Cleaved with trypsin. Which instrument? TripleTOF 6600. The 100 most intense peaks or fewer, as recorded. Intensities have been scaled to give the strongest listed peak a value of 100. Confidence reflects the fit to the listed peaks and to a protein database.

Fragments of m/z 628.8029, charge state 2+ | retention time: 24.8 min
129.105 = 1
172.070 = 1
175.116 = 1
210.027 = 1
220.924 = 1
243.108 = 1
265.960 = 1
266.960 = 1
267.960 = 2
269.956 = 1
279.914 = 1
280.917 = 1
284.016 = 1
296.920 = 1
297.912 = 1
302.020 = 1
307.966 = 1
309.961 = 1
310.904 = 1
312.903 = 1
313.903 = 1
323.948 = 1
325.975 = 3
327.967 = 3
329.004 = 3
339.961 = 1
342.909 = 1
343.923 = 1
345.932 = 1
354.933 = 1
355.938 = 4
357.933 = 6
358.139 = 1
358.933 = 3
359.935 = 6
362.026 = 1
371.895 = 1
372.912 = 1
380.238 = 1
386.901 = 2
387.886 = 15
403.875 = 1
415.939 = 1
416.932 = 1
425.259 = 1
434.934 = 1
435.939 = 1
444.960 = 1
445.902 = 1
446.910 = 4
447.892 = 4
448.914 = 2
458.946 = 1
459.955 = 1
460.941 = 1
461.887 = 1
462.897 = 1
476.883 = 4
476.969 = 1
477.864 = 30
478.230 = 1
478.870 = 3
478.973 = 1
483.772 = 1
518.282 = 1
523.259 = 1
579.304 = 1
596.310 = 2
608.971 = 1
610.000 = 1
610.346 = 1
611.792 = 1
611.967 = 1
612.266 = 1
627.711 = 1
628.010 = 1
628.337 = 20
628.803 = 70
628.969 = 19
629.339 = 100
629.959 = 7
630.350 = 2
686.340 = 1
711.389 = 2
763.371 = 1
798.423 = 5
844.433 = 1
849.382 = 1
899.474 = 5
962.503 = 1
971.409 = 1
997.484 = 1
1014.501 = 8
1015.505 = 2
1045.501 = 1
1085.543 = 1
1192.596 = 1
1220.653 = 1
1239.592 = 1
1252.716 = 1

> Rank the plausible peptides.
NGADTSTNAHLR - very high, 99%

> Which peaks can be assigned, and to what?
[(175.116, "y1"), (425.259, "y3"), (610.346, "y5"), (711.389, "y6"), (798.423, "y7"), (899.474, "y8"), (1014.501, "y9"), (1085.543, "y10"), (172.070, "b2"), (243.108, "b3"), (358.139, "b4"), (997.484, "y9-NH3"), (628.803, "precursor 2+"), (1015.505, "y9 isotope")]

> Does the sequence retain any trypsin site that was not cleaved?
None.

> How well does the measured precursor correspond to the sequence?
The computed m/z is 628.8025; the error is therefore +0.6 ppm.

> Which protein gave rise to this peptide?
Probable transcriptional regulatory protein PS683_03563 (PS683_03563, A0A5E6UIM7), residues 34 to 45 (shared; other genes: 2).

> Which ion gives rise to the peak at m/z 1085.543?
The peak at m/z 1085.543 comes from y10, that is, the last 10 residues (ADTSTNAHLR), charge 1+.